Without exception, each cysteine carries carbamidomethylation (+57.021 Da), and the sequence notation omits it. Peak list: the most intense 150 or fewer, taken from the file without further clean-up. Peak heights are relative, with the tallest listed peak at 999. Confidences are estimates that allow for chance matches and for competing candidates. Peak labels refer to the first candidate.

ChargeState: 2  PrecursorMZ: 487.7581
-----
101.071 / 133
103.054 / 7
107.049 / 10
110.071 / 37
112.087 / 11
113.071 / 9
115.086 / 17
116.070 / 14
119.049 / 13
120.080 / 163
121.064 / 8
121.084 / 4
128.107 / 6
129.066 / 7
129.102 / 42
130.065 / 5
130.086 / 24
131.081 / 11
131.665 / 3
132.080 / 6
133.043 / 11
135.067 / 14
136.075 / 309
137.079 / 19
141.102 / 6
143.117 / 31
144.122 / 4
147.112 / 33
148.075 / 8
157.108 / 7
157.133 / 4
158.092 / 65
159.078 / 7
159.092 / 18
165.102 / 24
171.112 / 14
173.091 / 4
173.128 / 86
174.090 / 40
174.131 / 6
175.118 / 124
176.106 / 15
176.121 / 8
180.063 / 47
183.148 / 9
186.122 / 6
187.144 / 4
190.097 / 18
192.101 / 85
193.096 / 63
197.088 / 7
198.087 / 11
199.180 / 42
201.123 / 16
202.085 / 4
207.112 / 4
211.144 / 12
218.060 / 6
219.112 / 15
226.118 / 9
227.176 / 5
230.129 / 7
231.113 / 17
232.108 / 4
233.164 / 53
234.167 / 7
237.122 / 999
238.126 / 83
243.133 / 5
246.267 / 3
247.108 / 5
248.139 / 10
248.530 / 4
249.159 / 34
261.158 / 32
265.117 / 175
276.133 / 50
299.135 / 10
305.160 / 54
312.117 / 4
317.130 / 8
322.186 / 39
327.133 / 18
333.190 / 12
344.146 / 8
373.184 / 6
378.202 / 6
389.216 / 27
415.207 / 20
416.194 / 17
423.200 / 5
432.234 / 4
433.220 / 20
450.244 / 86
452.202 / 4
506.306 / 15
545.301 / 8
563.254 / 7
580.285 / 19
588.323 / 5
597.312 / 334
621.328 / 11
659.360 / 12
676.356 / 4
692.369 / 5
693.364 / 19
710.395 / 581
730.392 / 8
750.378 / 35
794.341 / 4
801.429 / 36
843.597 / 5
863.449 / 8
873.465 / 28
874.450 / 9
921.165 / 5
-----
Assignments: 175.118 is y(1), 322.186 is y(2), 450.244 is y(3), 597.312 is y(4), 710.395 is y(5), 873.465 is y(6), 265.117 is b(2), 378.202 is b(3), 157.108 is y(1)-H2O, 158.092 is y(1)-NH3, 305.160 is y(2)-NH3, 432.234 is y(3)-H2O, 433.220 is y(3)-NH3, 580.285 is y(4)-NH3, 693.364 is y(5)-NH3, 247.108 is b(2)-H2O, 237.122 is a(2), 233.164 is int. LF-CO, 248.139 is int. FQ-CO, 261.158 is int. LF, 276.133 is int. FQ, 389.216 is int. LFQ, 423.200 is int. FQF, 101.071 is immonium Q, 112.087 is immonium R-NH3, 120.080 is immonium F, 136.075 is immonium Y, 121.084 is immonium F isotope, 137.079 is immonium Y isotope, 176.121 is y(1) isotope, 234.167 is int. LF-CO isotope, 238.126 is a(2) isotope
Leading candidate: TYLFQFR, probability 0.99
Modified residues: none; Elemental formula: C48H67N11O11; Monoisotopic mass: 973.5022 Da; Mass error: -0.5 ppm; Cleavages seen: 6 of 6; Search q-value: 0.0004; Measured neutral mass: 973.502 Da; Residues whose order the peaks leave open: none

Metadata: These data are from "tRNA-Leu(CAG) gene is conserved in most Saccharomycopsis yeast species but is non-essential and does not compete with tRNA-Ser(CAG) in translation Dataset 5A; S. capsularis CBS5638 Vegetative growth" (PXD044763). The sample under study is from Saccharomycopsis capsularis. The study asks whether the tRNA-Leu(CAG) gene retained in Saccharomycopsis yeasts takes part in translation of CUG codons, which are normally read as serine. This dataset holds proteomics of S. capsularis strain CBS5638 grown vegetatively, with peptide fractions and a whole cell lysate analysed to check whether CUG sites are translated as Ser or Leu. Recorded for this sample: strain: CBS5638; material: cells; time: 3 days (vegetative growth); medium: YPD agar. The digestion used trypsin. Mass spectrometer: Q Exactive. Fragment m/z values are singly charged equivalents where a charge could be assigned, and as recorded otherwise.